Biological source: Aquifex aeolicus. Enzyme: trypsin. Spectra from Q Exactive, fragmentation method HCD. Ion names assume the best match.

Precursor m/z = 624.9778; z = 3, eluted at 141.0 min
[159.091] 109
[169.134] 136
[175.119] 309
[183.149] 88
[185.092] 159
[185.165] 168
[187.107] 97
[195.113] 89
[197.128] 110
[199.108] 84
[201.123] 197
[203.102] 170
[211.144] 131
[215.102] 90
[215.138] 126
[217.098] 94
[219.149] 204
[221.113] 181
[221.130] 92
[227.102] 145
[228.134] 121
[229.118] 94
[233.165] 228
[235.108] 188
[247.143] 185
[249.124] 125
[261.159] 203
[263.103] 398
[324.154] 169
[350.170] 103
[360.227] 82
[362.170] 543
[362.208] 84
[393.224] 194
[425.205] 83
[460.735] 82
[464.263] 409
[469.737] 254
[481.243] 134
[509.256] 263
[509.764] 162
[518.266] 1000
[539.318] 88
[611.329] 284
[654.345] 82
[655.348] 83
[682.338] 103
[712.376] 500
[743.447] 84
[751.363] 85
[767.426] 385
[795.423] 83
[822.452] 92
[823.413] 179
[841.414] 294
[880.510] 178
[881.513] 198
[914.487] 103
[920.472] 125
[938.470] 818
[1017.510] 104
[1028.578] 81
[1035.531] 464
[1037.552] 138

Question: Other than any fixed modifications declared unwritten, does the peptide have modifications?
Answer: Nope.

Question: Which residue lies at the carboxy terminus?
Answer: That is arginine (R).

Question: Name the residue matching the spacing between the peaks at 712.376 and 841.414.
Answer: Between the peaks lies a gap of 129.038, matching glutamate (E), for which the residue mass is 129.043.

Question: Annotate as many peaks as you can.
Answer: 175.119 = y1, 187.107 = int. DV-CO, 195.113 = int. PP, 197.128 = int. IT-H2O, 199.108 = int. PE-CO, 215.102 = int. DV, 215.138 = int. IT, 219.149 = int. VF-CO, 227.102 = int. PE, 233.165 = int. FI-CO, 235.108 = a2, 247.143 = int. VF, 249.124 = int. TF, 261.159 = int. FI, 263.103 = b2, 324.154 = int. PPE, 360.227 = int. VFI, 362.170 = b3, 362.208 = int. FIT, 393.224 = y3, 425.205 = int. PPET, 460.735 = y8-H2O^2+, 464.263 = y4, 469.737 = y8^2+, 509.256 = y9-H2O^2+, 518.266 = y9^2+, 611.329 = y5, 712.376 = y6, 823.413 = y7-H2O, 841.414 = y7, 920.472 = y8-H2O, 938.470 = y8, 1017.510 = y9-H2O, 1035.531 = y9

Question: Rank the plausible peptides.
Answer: FDVFITDPPETFAAFR
How sure: confident, 99%

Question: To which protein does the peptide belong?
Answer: N(4)-bis(aminopropyl)spermidine synthase (bpsA, O67635), residues 224 to 239.

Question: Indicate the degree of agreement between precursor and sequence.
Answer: The calculated m/z equals 624.9771; accordingly, the error equals +1.2 ppm.

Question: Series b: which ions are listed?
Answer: b2 and b3.

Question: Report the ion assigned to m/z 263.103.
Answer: That's b2 at m/z 263.103, in other words the first 2 residues (FD), charge 1+.